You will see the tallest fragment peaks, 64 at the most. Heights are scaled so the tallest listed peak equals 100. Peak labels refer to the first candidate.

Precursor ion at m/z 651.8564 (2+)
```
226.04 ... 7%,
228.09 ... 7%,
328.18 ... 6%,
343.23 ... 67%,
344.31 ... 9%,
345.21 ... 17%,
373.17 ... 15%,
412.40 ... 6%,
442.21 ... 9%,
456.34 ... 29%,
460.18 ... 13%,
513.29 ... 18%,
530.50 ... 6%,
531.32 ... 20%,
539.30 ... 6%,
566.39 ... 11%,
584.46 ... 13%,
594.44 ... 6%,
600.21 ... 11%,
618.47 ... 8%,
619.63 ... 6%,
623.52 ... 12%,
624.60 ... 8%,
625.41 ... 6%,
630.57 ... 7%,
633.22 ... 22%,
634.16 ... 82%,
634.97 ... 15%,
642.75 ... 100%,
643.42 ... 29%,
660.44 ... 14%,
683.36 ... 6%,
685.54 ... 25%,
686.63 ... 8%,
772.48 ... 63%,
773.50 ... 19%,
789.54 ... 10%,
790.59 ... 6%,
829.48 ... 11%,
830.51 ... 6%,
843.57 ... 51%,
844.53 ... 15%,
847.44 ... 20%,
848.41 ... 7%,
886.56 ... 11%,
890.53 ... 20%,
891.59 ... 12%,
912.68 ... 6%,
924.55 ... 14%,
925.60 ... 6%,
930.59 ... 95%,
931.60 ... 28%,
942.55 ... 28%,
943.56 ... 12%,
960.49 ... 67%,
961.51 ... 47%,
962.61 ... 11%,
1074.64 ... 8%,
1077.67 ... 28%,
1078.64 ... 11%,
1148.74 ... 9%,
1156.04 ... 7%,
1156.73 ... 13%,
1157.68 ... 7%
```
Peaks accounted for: y3 = 343.23; y4 = 456.34; y5 = 584.46; y6 = 685.54; y7 = 772.48; y8 = 843.57; y9 = 930.59; y10 = 1077.67; y10 2+ = 539.30; y11 = 1148.74; y12 2+ = 623.52; b3 = 226.04; b4 = 373.17; b5 = 460.18; b6 = 531.32; b7 = 618.47; b9 = 847.44; b10 = 960.49; b12 = 1156.73; y5-H2O = 566.39; y9-H2O = 912.68; y10-H2O 2+ = 530.50; b5-H2O = 442.21; b6-H2O = 513.29; b9-H2O = 829.48; b10-H2O = 942.55; a4 = 345.21; precursor-H2O 2+ = 642.75; y6 isotope = 686.63; y7 isotope = 773.50; y8 isotope = 844.53; b9 isotope = 848.41; y9 isotope = 931.60; b10-H2O isotope = 943.56; b10 isotope = 961.51; y10 isotope = 1078.64; b12 isotope = 1157.68
Peptide call: GPAFSASTQIPVK
Reliability: secure
Theoretical neutral mass: 1301.6980 Da
Precursor mass error: +0.2 ppm
Share of listed intensity explained: 73%
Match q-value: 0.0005
Measured neutral mass: 1301.698 Da
Residues whose order the peaks leave open: P11-V12

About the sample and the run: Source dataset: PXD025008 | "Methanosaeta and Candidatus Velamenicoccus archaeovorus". The sample was digested using trypsin. Fragmentation was carried out by CID, with LTQ Orbitrap Velos as the instrument. Expect fragment mass errors of up to 0.5 m/z.